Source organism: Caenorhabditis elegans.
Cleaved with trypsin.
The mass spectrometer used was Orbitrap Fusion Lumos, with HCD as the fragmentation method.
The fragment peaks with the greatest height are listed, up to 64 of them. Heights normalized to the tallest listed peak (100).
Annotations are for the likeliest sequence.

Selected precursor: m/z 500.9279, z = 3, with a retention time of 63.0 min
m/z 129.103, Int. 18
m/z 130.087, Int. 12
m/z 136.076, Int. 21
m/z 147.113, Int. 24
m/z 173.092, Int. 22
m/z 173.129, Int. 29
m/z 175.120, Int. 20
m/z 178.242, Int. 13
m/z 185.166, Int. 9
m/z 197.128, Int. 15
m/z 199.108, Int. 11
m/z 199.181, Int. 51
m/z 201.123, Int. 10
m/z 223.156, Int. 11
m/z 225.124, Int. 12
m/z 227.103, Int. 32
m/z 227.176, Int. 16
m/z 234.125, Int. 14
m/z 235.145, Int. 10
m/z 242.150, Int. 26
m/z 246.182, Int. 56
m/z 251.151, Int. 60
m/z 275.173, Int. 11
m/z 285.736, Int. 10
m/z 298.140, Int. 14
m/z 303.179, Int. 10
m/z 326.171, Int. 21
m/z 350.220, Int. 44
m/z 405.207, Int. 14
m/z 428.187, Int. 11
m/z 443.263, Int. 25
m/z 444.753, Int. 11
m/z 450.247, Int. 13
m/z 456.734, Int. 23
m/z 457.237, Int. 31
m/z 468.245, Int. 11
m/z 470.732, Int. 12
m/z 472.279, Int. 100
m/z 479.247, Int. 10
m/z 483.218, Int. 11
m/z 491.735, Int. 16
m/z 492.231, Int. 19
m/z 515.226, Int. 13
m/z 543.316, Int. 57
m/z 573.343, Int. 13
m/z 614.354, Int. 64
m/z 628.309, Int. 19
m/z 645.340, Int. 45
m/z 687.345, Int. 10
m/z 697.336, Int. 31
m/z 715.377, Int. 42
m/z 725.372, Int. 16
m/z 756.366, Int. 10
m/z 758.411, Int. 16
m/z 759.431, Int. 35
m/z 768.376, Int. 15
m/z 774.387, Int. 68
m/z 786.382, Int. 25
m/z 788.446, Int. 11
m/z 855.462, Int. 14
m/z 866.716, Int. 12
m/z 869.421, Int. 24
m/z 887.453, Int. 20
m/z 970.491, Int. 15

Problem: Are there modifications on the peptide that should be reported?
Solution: No, none to report.

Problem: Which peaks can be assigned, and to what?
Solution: 129.10 = y1-H2O, 130.09 = y1-NH3, 136.08 = imm. Y, 147.11 = y1, 173.09 = int AT, 199.11 = int PE-CO, 223.16 = a2, 227.10 = int PE, 246.18 = y2, 251.15 = b2, 298.14 = int APE, 326.17 = int PEV, 350.22 = b3, 470.73 = b9-H2O(2+), 472.28 = y4, 515.23 = int HVYD, 543.32 = y5, 614.35 = y6, 628.31 = b5, 697.34 = b6-H2O, 768.38 = b7-H2O, 786.38 = b7, 855.46 = y9-H2O, 869.42 = b8-H2O, 970.49 = y10-H2O

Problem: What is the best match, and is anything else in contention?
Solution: LHVYDSATAAPEVK (confident, 99%)

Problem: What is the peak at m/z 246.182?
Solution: The ion y2 gives the peak at m/z 246.182; it corresponds to the last 2 residues (VK), charge 1+.